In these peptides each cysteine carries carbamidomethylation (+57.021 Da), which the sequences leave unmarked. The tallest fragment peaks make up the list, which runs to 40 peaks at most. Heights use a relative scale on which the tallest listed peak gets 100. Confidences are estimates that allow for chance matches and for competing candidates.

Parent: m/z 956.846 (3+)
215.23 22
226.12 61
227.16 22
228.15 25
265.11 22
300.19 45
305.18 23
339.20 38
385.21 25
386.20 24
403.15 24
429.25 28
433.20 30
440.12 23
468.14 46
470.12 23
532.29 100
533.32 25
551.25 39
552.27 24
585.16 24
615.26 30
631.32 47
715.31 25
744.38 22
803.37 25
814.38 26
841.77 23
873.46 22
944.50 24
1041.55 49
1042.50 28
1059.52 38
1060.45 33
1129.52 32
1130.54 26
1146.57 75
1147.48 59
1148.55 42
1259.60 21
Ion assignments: 300.19 -> b3, 305.18 -> y3, 385.21 -> a4, 433.20 -> y4, 470.12 -> b5, 532.29 -> y5, 533.32 -> y5 M+1, 631.32 -> y6, 715.31 -> b8, 744.38 -> y7, 814.38 -> b9, 873.46 -> y8, 944.50 -> y9, 1041.55 -> b11, 1059.52 -> y10, 1129.52 -> y11-NH3, 1130.54 -> y11-NH3 M+1, 1146.57 -> y11, 1147.48 -> y11 M+1, 1259.60 -> y12
Call: ALDIGSTGVQVPQIETISDAEIVVQSAK (almost certain, 99%)
PTMs: none
Elemental formula: C124H210N32O45
Protein's organism: Trichodesmium erythraeum
Residues the ladder does not order: A1-D3, I4-G5, S6-G8, Q10-V11, P12-T16, S26-K28

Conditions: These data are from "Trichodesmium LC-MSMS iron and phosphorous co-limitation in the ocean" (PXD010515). The sample originates from Trichodesmium erythraeum IMS101. Sample details: strain: IMS101. For digestion, trypsin was used. These spectra were measured on Orbitrap Fusion. The fragment scans are low resolution (about ±0.5 m/z).